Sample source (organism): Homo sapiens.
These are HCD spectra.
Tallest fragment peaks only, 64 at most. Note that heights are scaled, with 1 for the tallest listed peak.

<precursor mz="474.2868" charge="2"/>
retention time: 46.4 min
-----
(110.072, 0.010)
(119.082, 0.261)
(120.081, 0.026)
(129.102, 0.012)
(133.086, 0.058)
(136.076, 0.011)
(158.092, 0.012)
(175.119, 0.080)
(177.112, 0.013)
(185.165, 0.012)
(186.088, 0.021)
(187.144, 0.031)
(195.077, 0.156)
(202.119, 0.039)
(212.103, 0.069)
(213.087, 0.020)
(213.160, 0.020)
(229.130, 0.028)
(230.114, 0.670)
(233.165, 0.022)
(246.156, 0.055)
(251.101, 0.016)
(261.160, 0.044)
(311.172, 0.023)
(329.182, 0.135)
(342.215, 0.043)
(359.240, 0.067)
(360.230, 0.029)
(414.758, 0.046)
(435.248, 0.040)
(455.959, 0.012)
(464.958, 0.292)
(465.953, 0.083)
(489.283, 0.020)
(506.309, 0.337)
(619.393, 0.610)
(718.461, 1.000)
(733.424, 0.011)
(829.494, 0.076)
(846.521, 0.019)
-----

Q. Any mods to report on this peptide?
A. None to report.

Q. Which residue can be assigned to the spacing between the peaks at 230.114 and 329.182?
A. A residue mass of 99.068, that of valine (V), matches the observed gap of 99.068.

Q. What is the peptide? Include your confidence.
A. TQVIFLAR 0.99

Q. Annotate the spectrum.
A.
imm F: 120.08
y1-NH3: 158.09
y1: 175.12
internal VI-CO: 185.17
a2: 202.12
b2-H2O: 212.10
b2-NH3: 213.09
internal VI: 213.16
y2-NH3: 229.13
b2: 230.11
internal IF-CO: 233.17
y2: 246.16
internal IF: 261.16
b3-H2O: 311.17
b3: 329.18
y3-NH3: 342.22
y3: 359.24
internal VIF: 360.23
y4-NH3: 489.28
y4: 506.31
y5: 619.39
y6: 718.46
y7-NH3: 829.49
y7: 846.52

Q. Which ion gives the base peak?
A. m/z 718.461, ion y6, the last 6 residues (VIFLAR), charge 1+.

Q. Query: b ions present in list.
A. b2 and b3.

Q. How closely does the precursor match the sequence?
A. Calc. m/z 474.2873, error -1.0 ppm.

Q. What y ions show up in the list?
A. y1, y2, y3, y4, y5, y6 and y7.